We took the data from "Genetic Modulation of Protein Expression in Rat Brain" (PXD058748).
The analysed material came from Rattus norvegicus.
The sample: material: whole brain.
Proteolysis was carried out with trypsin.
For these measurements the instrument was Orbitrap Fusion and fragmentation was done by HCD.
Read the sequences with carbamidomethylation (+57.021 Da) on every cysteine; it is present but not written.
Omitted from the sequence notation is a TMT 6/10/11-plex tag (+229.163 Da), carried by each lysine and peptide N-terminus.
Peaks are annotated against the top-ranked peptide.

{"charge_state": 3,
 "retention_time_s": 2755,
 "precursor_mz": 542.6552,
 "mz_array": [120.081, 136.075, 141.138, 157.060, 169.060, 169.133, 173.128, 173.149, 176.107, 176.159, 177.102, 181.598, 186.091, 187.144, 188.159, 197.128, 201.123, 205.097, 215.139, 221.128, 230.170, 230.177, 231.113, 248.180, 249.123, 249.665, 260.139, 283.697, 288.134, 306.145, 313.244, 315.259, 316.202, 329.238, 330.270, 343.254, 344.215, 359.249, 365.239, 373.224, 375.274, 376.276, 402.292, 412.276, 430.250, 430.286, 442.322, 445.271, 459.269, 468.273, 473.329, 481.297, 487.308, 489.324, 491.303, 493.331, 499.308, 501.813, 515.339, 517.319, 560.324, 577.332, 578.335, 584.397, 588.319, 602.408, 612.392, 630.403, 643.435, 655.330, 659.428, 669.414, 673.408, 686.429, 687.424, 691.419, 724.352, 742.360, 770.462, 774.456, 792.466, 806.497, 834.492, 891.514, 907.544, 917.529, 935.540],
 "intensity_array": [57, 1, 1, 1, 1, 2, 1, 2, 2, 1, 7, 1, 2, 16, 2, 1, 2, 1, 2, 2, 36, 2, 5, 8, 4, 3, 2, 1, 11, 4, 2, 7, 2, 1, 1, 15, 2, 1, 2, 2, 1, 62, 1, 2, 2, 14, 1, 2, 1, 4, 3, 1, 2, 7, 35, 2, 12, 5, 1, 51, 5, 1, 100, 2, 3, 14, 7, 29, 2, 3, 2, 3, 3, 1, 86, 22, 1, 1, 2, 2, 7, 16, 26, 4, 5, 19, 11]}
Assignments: 376.276 -> y1 +K, 491.303 -> y2 +D, 578.335 -> y3 +S, 691.419 -> y4 +L, 792.466 -> y5 +T, 343.254 -> b1 +I, 430.286 -> b2 +S, 517.319 -> b3 +S, 630.403 -> b4 +I, 687.424 -> b5 +G, 834.492 -> b6 +F, 935.540 -> b7 +T, 359.249 -> y1-NH3, 560.324 -> y3-H2O, 673.408 -> y4-H2O, 774.456 -> y5-H2O, 412.276 -> b2-H2O, 499.308 -> b3-H2O, 612.392 -> b4-H2O, 669.414 -> b5-H2O, 917.529 -> b7-H2O, 315.259 -> a1, 402.292 -> a2, 489.324 -> a3, 602.408 -> a4, 659.428 -> a5, 806.497 -> a6, 907.544 -> a7, 173.128 -> int SI-CO, 177.102 -> int GF-CO, 187.144 -> int TL-CO, 197.128 -> int TL-H2O, 201.123 -> int SI, 205.097 -> int GF, 215.139 -> int TL, 221.128 -> int FT-CO, 231.113 -> int FT-H2O, 249.123 -> int FT, 288.134 -> int GFT-H2O, 306.145 -> int GFT, 120.081 -> immonium F, 230.170 -> cleaved tag
Best hit: ISSIGFTLSDK
Estimated probability: 99%
Molecular formula: C68[13C]8H126N14[15N]2O22
Calculated mass: 1624.9442 Da
Precursor error: -0.2 ppm
Protein: Complex I intermediate-associated protein 30, mitochondrial (Ndufaf1, A6HPG9)
Residues: 280-290
Observed mass: 1624.944 Da
Residues whose order the peaks leave open: none